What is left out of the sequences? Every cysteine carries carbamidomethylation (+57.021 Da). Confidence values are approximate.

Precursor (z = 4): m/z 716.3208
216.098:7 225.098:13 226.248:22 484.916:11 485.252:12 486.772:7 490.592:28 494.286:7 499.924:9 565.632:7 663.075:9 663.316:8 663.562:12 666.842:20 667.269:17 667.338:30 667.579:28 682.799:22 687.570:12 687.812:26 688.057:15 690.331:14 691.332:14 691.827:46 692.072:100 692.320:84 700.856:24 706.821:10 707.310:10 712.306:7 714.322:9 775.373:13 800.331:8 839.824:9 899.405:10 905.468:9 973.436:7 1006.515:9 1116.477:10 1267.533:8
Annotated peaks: 225.098 b2, 486.772 b9²⁺, 494.286 b4, 682.799 y12²⁺, 691.827 parent-H3PO4⁴⁺, 692.072 parent-H3PO4⁴⁺+i, 692.320 parent-H3PO4⁴⁺+2i, 700.856 b14-H3PO4²⁺, 775.373 y7, 973.436 y9-H3PO4, 1267.533 y11
Best match: SHLRPPGNISGSQS[Phospho]PPVES[Phospho]PGSYHSK, weak, 55%; else SHLRPPGNIS[Phospho]GSQSPPVES[Phospho]PGSYHSK, very weak, 15%; else SHLRPPGNISGS[Phospho]QSPPVES[Phospho]PGSYHSK, very weak, 15%
The doubt is over which residue is modified.
Precursor neutral mass: 2861.254 Da

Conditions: Taxon: Arabidopsis thaliana. The digesting enzyme was trypsin. Instrument: Q Exactive; fragmentation: HCD.